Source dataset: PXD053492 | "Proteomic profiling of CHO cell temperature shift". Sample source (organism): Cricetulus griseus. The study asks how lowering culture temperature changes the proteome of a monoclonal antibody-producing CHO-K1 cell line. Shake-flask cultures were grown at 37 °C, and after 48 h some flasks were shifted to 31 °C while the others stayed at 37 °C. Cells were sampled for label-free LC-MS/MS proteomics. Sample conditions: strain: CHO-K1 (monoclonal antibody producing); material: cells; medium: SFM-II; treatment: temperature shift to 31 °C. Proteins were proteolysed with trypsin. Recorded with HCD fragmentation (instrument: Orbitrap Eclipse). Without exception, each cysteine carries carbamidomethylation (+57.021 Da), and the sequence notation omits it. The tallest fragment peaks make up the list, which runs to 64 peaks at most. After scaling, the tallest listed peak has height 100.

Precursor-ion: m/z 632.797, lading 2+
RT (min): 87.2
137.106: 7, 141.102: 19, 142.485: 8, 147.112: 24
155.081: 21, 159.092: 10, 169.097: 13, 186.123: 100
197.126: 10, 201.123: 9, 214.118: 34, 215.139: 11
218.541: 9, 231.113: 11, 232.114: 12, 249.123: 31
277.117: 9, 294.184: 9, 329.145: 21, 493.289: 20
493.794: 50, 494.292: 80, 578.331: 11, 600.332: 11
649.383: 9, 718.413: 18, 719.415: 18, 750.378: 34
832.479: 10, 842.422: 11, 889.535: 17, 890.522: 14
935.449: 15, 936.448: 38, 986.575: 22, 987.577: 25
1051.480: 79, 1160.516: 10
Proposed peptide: NVDWGDNGLFK (prob. 0.99)
Calculated monoisotopic mass: 1263.5884 Da; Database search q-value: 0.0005; Organism: Cricetulus griseus; Neutral mass: 1263.579 Da; Peptide ends: one end was not made by the enzyme; Residues the ladder does not order: N1-V2, G5-D6, N7-L9
Ion assignments:
147.11 y1
159.09 Imm-W
186.12 a2
214.12 b2
294.18 y2
329.15 b3
578.33 y5
750.38 y7
936.45 y8
1051.48 y9